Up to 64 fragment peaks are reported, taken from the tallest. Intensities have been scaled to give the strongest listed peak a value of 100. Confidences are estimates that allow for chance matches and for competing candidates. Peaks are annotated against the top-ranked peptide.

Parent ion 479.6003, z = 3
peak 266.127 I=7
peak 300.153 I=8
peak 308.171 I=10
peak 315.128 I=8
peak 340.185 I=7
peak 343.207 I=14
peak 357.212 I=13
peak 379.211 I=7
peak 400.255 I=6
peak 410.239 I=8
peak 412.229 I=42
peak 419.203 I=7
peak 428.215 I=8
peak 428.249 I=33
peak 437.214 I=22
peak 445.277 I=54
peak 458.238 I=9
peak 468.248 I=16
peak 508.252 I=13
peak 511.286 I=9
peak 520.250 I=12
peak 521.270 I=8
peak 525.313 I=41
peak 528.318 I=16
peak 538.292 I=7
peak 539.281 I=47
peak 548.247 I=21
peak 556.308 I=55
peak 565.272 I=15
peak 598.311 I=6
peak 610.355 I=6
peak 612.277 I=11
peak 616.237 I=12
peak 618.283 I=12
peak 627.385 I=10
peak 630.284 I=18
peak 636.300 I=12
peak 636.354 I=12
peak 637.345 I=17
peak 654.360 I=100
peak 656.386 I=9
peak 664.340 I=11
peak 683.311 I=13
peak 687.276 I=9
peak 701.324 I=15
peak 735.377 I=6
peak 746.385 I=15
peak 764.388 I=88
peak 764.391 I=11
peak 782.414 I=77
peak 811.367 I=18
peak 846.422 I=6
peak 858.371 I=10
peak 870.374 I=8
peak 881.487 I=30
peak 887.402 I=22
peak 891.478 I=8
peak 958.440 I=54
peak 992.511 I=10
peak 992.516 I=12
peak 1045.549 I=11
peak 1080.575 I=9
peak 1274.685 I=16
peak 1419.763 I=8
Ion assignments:
m/z 412.229: y3
m/z 525.313: y4
m/z 654.360: y5
m/z 782.414: y6
m/z 881.487: y7
m/z 1080.575: y9
m/z 598.311: y10++
m/z 357.212: b3
m/z 428.249: b4
m/z 556.308: b5
m/z 992.516: y8-NH3
m/z 340.185: b3-NH3
m/z 410.239: b4-H2O
m/z 538.292: b5-H2O
m/z 539.281: b5-NH3
m/z 400.255: a4
m/z 300.153: int LDA
m/z 308.171: int LH[+57.0215]
m/z 315.128: int DAQ
m/z 379.211: int LH[+57.0215]A
m/z 419.203: int ELH[+57.0215]-H2O
m/z 428.215: int LDAQ
m/z 437.214: int ELH[+57.0215]
m/z 508.252: int ELH[+57.0215]A
m/z 565.272: int QELH[+57.0215]
Sequence: KLDAQVQELH[+57.0215]AK
Certainty: leaning
Measured neutral mass: 1435.779 Da

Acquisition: The sample is from Mus musculus. Sample conditions: material: bone marrow myeloma cells; treatment: immunoprecipitation with anti-YBX1 antibody; extract: YBX1 immunoprecipitate, in-gel trypsin digest. Peptides were generated by digestion with trypsin. Fragment spectra were generated by CID and measured on Q Exactive HF.